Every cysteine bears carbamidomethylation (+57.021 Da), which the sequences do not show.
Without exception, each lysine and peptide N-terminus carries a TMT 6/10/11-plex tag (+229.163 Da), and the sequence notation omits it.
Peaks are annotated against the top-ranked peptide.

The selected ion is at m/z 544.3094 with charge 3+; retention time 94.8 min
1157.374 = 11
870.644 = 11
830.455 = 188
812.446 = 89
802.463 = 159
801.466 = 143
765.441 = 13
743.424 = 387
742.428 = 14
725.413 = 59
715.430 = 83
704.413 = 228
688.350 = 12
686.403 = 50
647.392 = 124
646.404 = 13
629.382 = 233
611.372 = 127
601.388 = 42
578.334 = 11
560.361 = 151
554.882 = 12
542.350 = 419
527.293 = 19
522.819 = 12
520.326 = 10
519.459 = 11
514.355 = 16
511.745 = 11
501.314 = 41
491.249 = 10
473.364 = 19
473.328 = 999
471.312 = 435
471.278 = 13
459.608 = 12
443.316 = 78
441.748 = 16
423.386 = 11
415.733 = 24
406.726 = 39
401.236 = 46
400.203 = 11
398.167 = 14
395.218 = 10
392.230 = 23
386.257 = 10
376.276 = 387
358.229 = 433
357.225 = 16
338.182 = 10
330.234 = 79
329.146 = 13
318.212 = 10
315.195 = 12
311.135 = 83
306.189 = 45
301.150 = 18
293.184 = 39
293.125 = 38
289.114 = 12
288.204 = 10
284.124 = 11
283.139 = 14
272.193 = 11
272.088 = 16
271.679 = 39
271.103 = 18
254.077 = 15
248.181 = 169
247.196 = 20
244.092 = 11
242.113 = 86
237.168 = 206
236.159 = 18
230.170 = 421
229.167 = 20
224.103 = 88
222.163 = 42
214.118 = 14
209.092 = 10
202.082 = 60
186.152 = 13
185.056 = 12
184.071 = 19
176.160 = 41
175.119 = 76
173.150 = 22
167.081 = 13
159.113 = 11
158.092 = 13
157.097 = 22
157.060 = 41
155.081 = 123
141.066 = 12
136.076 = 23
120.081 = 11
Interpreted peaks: internal PG at 155.081, internal SN-H2O at 184.071, internal SN at 202.082, internal SPG-H2O at 224.103, cleaved tag at 230.170, y_2++ at 237.168, internal SPG at 242.113, internal SNS-H2O at 271.103, y_3-H2O++ at 271.679, internal SNS at 289.114, y_4-H2O++ at 315.195, internal SPGS at 329.146, a_1+ at 330.234, b_1+ at 358.229, y_1+ at 376.276, y_6-H2O++ at 392.230, y_6++ at 401.236, a_2+ at 443.316, b_2+ at 471.312, y_2+ at 473.328, a_3+ at 514.355, b_3+ at 542.350, y_3+ at 560.361, a_4+ at 601.388, b_4-H2O+ at 611.372, b_4+ at 629.382, y_4+ at 647.392, y_5-H2O+ at 686.403, y_5+ at 704.413, a_5+ at 715.430, b_5-H2O+ at 725.413, b_5+ at 743.424, y_6+ at 801.466, a_6+ at 802.463, b_6-H2O+ at 812.446, b_6+ at 830.455
Hits: {"QIASNSPGSSPK": "firm, 99%"}
Formula: C64[13C]8H121N17[15N]2O23 | Precursor error: -1.7 ppm | Explained intensity: 82% | Backbone bonds with an ion: 11 of 11 | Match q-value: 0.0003 | Precursor neutral mass: 1629.906 Da

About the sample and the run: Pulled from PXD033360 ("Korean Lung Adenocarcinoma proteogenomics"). The specimen is from Homo sapiens. Sample conditions: material: lung tissue; clinical group: never-smoker lung adenocarcinoma without EGFR or ALK alteration; extract: tryptic peptides, high-pH reversed-phase fraction, global proteome; fraction: 23. The digestion used trypsin. How were the spectra acquired? On Q Exactive, using HCD.